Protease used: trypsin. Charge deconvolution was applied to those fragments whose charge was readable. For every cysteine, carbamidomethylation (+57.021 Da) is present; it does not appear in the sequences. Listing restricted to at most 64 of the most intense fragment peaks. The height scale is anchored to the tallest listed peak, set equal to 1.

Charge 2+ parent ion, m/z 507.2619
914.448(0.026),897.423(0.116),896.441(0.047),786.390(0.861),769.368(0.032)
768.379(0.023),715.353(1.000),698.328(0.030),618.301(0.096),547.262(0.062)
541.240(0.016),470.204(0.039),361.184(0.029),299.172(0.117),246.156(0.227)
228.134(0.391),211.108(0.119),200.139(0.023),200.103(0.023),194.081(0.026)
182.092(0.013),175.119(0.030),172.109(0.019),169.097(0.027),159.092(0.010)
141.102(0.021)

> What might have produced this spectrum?
VQAPAWDAR
Match probability: 99%

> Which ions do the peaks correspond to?
AP-CO internal = 141.10, imm. W = 159.09, AP internal = 169.10, QA-CO internal = 172.11, y1 = 175.12, QA internal = 200.10, a2 = 200.14, b2-NH3 = 211.11, b2 = 228.13, y2 = 246.16, b3 = 299.17, y3 = 361.18, PAWD internal = 470.20, PAWDA internal = 541.24, y4 = 547.26, y5 = 618.30, y6-NH3 = 698.33, y6 = 715.35, y7-NH3 = 769.37, y7 = 786.39, y8-H2O = 896.44, y8-NH3 = 897.42, y8 = 914.45